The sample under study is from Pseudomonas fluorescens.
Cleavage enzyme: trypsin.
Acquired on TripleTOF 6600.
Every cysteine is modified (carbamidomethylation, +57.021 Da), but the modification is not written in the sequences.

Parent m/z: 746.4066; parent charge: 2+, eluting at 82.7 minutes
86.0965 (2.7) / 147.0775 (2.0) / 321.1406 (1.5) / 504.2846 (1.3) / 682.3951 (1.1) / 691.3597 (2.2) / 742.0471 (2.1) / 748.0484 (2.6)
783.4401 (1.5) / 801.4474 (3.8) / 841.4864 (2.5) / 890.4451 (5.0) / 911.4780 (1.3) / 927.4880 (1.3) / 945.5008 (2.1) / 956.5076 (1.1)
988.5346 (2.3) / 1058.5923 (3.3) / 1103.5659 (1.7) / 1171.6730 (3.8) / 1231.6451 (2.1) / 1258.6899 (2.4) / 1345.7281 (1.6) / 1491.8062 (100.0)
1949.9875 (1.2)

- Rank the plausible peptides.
  LFKDPSIGSLLSSQ
Certainty: very high, 99%
Also possible: -

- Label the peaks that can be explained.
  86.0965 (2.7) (Imm-L/I) / 147.0775 (2.0) (y1) / 321.1406 (1.5) (y3) / 504.2846 (1.3) (b4) / 682.3951 (1.1) (unassigned) / 691.3597 (2.2) (y7) / 742.0471 (2.1) (unassigned) / 748.0484 (2.6) (unassigned)
783.4401 (1.5) (b7-H2O) / 801.4474 (3.8) (b7) / 841.4864 (2.5) (unassigned) / 890.4451 (5.0) (unassigned) / 911.4780 (1.3) (unassigned) / 927.4880 (1.3) (b9-H2O) / 945.5008 (2.1) (b9) / 956.5076 (1.1) (unassigned)
988.5346 (2.3) (y10) / 1058.5923 (3.3) (b10) / 1103.5659 (1.7) (y11) / 1171.6730 (3.8) (b11) / 1231.6451 (2.1) (y12) / 1258.6899 (2.4) (b12) / 1345.7281 (1.6) (b13) / 1491.8062 (100.0) (precursor)
1949.9875 (1.2) (unassigned)